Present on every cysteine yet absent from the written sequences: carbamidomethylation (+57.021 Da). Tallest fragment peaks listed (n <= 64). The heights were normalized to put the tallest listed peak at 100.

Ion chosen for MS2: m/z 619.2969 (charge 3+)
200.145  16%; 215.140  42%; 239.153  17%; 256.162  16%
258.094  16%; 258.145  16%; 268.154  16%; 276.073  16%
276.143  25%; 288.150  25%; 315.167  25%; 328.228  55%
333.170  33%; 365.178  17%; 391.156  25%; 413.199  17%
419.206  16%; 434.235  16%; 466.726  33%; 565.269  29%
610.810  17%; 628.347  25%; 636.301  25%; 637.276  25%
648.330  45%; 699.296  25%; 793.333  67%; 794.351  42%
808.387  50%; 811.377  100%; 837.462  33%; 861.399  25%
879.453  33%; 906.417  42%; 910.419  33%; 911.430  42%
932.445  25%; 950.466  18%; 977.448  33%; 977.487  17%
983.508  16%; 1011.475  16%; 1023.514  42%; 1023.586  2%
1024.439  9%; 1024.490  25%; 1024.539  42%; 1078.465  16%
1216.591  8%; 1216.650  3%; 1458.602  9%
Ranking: {"FQDTTEALAAATAMTEGK": "90%"}
Modifications: none
Theoretical neutral mass: 1854.8669 Da
Matched intensity: 29%
Bond coverage: 7 of 17
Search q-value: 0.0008
Measured neutral mass: 1854.869 Da
Fragment annotation:
b7: 793.33
y8: 808.39
b8: 906.42
y10-H2O++: 466.73
b9: 977.45
y5: 565.27
y10-H2O: 932.45
y3-H2O: 315.17
b3: 391.16
y6: 636.30
y9-H2O: 861.40
y10: 950.47

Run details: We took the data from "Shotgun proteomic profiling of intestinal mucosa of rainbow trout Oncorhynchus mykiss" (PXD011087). Organism(s): Oncorhynchus mykiss. Experimental condition: material: posterior intestinal mucosa; treatment: mock exposure (sterile tryptic soya broth); time: 3 days post exposure; extract: FASP tryptic digest. The protease here was trypsin. Data acquired on TripleTOF 5600.